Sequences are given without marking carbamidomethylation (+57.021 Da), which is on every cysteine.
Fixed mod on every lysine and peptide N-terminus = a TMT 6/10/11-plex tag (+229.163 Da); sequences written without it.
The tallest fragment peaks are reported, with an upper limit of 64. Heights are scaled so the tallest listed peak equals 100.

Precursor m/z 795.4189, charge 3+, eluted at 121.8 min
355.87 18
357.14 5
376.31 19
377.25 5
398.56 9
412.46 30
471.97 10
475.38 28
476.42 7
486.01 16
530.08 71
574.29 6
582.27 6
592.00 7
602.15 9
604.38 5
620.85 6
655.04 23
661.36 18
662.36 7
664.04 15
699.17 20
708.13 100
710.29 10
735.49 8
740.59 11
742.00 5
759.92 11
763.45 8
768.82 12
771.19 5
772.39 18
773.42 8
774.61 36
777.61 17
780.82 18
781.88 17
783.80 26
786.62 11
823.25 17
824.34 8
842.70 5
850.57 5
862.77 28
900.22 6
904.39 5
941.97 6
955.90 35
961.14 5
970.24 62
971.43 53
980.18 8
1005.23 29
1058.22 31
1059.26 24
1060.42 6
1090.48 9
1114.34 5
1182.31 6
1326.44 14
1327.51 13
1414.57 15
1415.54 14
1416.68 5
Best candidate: HSQQLFPDGSPGDQWVK
ID confidence: high
PTMs: only the fixed ones
Chemical formula: C102[13C]8H164N26[15N]2O31
Monoisotopic mass: 2383.2326 Da
Error: +0.9 ppm
Backbone bonds with an ion: 10 of 16
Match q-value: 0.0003
From protein: m7GpppN-mRNA hydrolase (DCP2, Q8IU60)
Residues: 275-291
Precursor neutral mass: 2383.235 Da
Annotation: b4²⁺ = 355.87; y1 = 376.31; y1 13C = 377.25; b5²⁺ = 412.46; y2 = 475.38; y2 13C = 476.42; b6²⁺ = 486.01; y7²⁺ = 530.08; b3 = 582.27; b8²⁺ = 592.00; y9²⁺ = 602.15; y3 = 661.36; y3 13C = 662.36; b10²⁺ = 664.04; y11²⁺ = 708.13; b4 = 710.29; b12²⁺ = 740.59; y4-NH3 or y12-H2O²⁺ = 772.39; b5 = 823.25; b5 13C = 824.34; b14²⁺ = 862.77; y5 = 904.39; b15²⁺ = 955.90; b6 = 970.24; b16²⁺ = 1005.23; y7 = 1058.22; y7 13C = 1059.26; b8 = 1182.31; b10 = 1326.44; b10 13C = 1327.51; y11 = 1414.57; y11 13C = 1415.54

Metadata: The material is from Homo sapiens. The sample: run type: fraction series; material: hiPSC-derived pancreatic endocrine cells and adult pancreatic islets (mixed in TMT pool); extract: basic pH reversed-phase peptide fraction. Protease: trypsin. Mass spectrometer Orbitrap Fusion, fragmentation CID. Fragment m/z values are accurate only to about 0.5.